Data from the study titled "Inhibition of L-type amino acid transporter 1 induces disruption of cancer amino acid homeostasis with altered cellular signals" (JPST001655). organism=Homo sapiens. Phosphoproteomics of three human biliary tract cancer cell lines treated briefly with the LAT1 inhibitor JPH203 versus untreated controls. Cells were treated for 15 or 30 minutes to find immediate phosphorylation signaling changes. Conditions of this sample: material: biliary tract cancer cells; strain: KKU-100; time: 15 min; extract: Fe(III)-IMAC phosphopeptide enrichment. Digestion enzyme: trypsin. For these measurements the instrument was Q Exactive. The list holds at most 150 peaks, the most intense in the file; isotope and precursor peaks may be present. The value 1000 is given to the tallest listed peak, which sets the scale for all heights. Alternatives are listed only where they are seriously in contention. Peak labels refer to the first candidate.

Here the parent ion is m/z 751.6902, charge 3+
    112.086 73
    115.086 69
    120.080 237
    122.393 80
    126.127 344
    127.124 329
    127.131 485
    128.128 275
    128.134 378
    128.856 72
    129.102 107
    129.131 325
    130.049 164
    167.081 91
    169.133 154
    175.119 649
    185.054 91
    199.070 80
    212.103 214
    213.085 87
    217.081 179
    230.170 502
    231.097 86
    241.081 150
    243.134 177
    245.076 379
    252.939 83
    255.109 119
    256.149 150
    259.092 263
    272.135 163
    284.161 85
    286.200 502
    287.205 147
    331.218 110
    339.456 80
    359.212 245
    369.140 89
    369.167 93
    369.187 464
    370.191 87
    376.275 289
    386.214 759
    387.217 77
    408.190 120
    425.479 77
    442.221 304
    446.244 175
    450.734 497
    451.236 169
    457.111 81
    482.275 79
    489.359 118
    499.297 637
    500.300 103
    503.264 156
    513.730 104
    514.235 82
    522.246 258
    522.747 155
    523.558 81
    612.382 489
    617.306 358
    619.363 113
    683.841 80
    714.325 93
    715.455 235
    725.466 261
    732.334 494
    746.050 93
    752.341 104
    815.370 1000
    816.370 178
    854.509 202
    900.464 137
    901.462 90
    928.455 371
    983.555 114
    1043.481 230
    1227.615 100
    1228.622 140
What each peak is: 112.086 (imm(R-NH3)) | 126.127 (reporter ion) | 127.124 (reporter ion) | 127.131 (reporter ion) | 128.128 (reporter ion) | 128.134 (reporter ion) | 129.131 (reporter ion) | 175.119 (y1) | 212.103 (internal PN) | 217.081 (internal DE-CO) | 230.170 (cleaved tag) | 231.097 (internal EE-CO) | 241.081 (internal EE-H2O) | 243.134 (internal EL) | 245.076 (internal DE) | 259.092 (internal EE) | 272.135 (y2-NH3) | 331.218 (a1) | 359.212 (b1) | 369.187 (y3-NH3) | 370.191 (y3-NH3 13C) | 386.214 (y3) | 387.217 (y3 13C) | 446.244 (b2) | 482.275 (y4-NH3) | 499.297 (y4) | 500.300 (y4 13C) | 503.264 (b3) | 612.382 (y5) | 617.306 (b4) | 714.325 (b5-H2O) | 725.466 (y6) | 732.334 (b5) | 815.370 (b6-H3PO4) | 816.370 (b6-H3PO4 13C) | 854.509 (y7) | 928.455 (b7-H3PO4) | 983.555 (y8) | 1043.481 (b8-H3PO4) | 1227.615 (y10) | 1228.622 (y10 13C)
Proposed peptide: (tmt)-ESGNDT(ph)IDEEELILPNR
Probability correct: 99%
Formula: C88[13C]4H151N23[15N]O39P | Precursor mass error: +3.3 ppm | Matched intensity: 67% | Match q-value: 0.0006 | Protein: PHD finger protein 3 (PHF3, Q92576) | Location: 96-112 | Organism: Homo sapiens | Neutral mass: 2252.049 Da | Order taken from the database: T6-I7, D8-E9, P15-N16